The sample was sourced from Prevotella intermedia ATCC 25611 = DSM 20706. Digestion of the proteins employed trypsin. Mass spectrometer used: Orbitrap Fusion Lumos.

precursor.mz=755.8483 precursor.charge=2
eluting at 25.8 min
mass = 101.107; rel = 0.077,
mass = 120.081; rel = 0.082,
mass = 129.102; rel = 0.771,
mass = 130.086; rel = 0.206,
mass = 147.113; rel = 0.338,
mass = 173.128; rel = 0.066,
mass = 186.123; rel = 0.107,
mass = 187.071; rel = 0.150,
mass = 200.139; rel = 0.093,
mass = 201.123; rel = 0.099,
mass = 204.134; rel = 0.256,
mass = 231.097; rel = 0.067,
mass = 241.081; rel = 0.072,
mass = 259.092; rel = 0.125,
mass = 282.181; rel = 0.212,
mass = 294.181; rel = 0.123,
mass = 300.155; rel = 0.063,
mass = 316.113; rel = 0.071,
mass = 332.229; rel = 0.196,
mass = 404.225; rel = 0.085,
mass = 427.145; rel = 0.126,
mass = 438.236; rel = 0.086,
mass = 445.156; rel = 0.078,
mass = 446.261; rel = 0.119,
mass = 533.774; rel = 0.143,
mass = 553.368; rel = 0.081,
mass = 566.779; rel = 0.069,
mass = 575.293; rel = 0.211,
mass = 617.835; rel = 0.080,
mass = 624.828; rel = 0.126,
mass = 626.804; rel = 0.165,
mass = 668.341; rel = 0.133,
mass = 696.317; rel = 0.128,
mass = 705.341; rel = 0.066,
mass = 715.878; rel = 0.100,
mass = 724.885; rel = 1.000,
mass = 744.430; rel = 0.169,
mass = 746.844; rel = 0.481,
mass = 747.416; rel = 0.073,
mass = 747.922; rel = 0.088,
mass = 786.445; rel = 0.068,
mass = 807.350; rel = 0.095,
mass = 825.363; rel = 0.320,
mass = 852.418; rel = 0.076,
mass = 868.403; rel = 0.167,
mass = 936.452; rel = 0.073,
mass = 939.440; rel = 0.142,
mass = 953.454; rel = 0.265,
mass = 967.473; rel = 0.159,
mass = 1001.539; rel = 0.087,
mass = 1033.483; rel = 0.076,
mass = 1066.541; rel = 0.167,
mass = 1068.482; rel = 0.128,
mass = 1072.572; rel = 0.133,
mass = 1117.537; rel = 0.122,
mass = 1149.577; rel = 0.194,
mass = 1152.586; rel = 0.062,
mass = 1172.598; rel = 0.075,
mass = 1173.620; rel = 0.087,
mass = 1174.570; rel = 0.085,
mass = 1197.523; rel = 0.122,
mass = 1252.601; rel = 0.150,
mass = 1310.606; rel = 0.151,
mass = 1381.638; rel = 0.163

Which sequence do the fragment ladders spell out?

The uncharged mass of the precursor at m/z 755.8483 (2+) is 1509.682 Da.

The y series goes from the C-terminus, and its starting value is water plus a proton (19.018):
y1 147.113: +128.095 = K
y2 294.181: +147.068 = F
y4 438.236: +144.055 = tentatively G + S, order unknown
y6 696.317: +258.081 = maybe E + E
y7 825.363: +129.046 = E
y8 953.454: +128.091 = K
y9 1066.541: +113.087 = L/I
y ion 1252.601: +186.060 = tentatively W, or A + D, or E + G, order unknown
y ion 1381.638: +129.037 = E
Gap from the last y ion to MH+: 129.05 = E

b-ion series, N-terminus onward, starting at 1.007 (a proton):
b2 259.092: +258.085 = maybe E + E
b3 316.113: +57.021 = G
b4 445.156: +129.043 = E

These steps get as far as EEGELKE(258.081 Da)(144.055 Da)FK, leaving the gaps open. Leu and Ile weigh the same, so both are written L.

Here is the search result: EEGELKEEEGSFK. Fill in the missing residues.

EE accounts for the 258.081 gap (calc. 258.085).
GS accounts for the 144.055 gap (calc. 144.053).
Its calculated mass is 1509.683 Da, and the precursor gives 1509.682.

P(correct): 0.99
Peak assignments: y1 at 147.11 | y2 at 294.18 | y4 at 438.24 | y6 at 696.32 | y7 at 825.36 | y8 at 953.45 | y9 at 1066.54 | y9++ at 533.77 | y11 at 1252.60 | y11++ at 626.80 | y12 at 1381.64 | b2 at 259.09 | b3 at 316.11 | b4 at 445.16 | y1-H2O at 129.10 | y1-NH3 at 130.09 | y7-H2O at 807.35 | b2-H2O at 241.08 | b4-H2O at 427.15 | a2 at 231.10 | precursor-H2O++ at 746.84 | internal GEL at 300.16 | imm. K at 101.11 | imm. F at 120.08
Apparently also in the isolation window: KPITANTPVTNTVR/2 at m/z 756.43, with y7 at 786.45 | y9 at 1001.54 | y10 at 1072.57 | y11 at 1173.62